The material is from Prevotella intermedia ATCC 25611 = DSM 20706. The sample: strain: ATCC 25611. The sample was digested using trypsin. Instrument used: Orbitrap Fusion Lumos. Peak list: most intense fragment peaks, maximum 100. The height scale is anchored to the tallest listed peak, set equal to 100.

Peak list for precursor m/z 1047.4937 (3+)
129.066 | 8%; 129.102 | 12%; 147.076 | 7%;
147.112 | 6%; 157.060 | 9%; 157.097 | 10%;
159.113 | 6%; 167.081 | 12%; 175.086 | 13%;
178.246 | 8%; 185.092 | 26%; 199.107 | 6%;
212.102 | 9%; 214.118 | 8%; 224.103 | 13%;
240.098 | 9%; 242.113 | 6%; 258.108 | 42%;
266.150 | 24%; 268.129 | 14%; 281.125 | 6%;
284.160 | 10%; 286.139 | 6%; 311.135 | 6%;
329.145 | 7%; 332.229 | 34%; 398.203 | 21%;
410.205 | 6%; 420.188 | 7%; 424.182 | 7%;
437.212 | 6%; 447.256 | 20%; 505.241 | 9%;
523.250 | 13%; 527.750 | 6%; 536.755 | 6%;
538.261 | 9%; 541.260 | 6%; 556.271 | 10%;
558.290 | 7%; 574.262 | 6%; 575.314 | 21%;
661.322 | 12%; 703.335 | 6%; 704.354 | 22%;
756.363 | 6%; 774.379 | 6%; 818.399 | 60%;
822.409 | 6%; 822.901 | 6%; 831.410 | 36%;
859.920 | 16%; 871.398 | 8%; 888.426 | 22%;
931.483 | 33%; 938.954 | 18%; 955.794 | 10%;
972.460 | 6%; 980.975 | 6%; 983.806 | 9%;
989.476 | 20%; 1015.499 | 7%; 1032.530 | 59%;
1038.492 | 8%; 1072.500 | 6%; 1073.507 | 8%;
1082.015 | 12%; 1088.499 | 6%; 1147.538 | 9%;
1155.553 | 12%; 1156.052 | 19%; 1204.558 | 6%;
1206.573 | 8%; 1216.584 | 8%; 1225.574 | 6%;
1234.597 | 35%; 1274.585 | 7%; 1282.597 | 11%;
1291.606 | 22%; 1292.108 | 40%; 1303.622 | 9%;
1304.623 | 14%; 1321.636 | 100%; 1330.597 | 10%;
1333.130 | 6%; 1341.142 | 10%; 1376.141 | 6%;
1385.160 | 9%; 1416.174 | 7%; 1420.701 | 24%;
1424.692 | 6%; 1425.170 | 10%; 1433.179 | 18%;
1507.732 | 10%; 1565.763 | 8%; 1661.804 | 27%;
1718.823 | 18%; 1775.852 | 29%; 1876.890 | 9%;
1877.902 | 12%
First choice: SSTPSVNGTFANATGGP[Oxidation]GSVSWTLNEQDSKK, 20%; SSTPSVNGTFANATGGPGSVSW[Oxidation]TLNEQDSKK, 15%; anything else, 65%
Fragment ions for the first candidate: y1 (147.112) | y19++ (989.476) | y21++ (1082.015) | y22++ (1155.553) | y25++ (1291.606) | y26++ (1341.142) | y28++ (1433.179) | y28+++ (955.794) | y1-H2O (129.102) | y21-NH3++ (1073.507) | y24-H2O++ (1225.574) | y25-H2O++ (1282.597) | y27-NH3++ (1376.141) | b2-H2O (157.060) | b3-H2O (258.108) | b6-H2O (541.260) | a2 (147.076) | y22++ isotope (1156.052) | y25++ isotope (1292.108)